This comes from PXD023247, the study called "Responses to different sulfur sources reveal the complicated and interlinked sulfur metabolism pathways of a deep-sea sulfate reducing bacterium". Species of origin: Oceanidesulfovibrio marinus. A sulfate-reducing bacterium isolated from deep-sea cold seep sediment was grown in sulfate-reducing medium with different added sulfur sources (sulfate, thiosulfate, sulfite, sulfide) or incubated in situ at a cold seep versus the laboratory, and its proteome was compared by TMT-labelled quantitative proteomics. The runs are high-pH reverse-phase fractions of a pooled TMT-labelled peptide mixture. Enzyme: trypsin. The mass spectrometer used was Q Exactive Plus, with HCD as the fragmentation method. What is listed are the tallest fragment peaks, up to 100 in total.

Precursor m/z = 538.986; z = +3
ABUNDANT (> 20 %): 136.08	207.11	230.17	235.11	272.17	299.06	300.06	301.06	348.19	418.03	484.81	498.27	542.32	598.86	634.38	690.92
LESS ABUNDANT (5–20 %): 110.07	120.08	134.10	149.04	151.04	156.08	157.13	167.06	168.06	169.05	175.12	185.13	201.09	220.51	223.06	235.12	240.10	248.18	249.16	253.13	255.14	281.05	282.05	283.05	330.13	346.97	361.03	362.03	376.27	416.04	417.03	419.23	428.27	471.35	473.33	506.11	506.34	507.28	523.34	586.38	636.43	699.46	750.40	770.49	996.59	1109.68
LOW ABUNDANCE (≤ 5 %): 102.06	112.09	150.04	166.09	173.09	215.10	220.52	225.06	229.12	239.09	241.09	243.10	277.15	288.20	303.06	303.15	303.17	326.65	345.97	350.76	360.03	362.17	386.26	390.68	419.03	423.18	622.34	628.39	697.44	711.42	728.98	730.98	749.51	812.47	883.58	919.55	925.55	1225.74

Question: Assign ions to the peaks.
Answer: 102.06 [immonium E] | 112.09 [immonium R-NH3] | 136.08 [immonium Y] | 157.13 [int LA-CO] | 175.12 [y1] | 185.13 [int LA] | 207.11 [a2] | 229.12 [int LD] | 230.17 [cleaved tag] | 235.11 [b2] | 249.16 [int YL-CO] | 255.14 [y2-NH3] | 272.17 [y2] | 277.15 [int YL] | 348.19 [b3] | 419.23 [b4] | 428.27 [y5^2] | 471.35 [int LK(tmt)] | 484.81 [y6^2] | 498.27 [y4] | 542.32 [y7^2] | 586.38 [int DLK(tmt)] | 598.86 [y8^2] | 634.38 [y9^2] | 690.92 [y10^2] | 697.44 [int LK(tmt)PE] | 699.46 [int LDLK(tmt)]

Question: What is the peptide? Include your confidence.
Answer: AYLALDLK(tmt)PEPR
Confidence: 99%
Other possibilities: n/a

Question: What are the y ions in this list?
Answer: y1, y2, y4, y5, y6, y7, y8, y9 and y10.

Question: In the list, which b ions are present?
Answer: b2, b3 and b4.